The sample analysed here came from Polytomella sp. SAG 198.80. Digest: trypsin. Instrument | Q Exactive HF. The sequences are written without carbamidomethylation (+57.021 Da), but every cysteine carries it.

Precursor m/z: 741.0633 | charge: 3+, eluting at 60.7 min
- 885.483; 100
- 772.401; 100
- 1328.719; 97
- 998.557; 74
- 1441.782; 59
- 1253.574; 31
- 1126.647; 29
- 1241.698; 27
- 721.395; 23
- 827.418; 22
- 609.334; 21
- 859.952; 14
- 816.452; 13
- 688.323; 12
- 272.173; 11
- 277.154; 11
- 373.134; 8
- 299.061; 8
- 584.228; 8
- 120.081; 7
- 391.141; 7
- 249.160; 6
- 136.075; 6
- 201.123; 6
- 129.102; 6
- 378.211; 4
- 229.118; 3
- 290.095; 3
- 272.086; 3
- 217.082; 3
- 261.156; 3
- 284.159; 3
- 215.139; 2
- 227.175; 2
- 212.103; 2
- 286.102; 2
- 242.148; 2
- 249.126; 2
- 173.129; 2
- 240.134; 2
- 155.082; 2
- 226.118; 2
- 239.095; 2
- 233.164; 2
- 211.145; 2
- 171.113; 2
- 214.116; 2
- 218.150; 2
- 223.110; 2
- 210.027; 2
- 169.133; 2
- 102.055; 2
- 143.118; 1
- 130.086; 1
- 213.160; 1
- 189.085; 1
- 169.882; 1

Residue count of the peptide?
A total of 19 residues.

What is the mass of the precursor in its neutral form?
With 1.00728 as the proton mass, (m/z − 1.00728) × 3 = 2220.168 Da.

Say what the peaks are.
* 136.075 = imm Y
* 173.129 = internal LS-CO
* 189.085 = internal DT-CO
* 201.123 = internal LS
* 215.139 = internal TL
* 217.082 = internal DT
* 227.175 = internal LL
* 249.160 = internal LY-CO
* 272.086 = b3-H2O
* 277.154 = internal LY
* 290.095 = b3
* 373.134 = b4-H2O
* 391.141 = b4
* 609.334 = y5
* 721.395 = y12(2+)
* 772.401 = y6
* 885.483 = y7
* 998.557 = y8
* 1126.647 = y9
* 1241.698 = y10
* 1328.719 = y11
* 1441.782 = y12

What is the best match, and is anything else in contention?
* SSDTLYLLSDKLIYSYLAR, firm

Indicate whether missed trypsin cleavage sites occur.
Yes, 1: after K11.

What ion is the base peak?
The m/z 885.483 peak is y7, meaning the last 7 residues (IYSYLAR), charge 1+.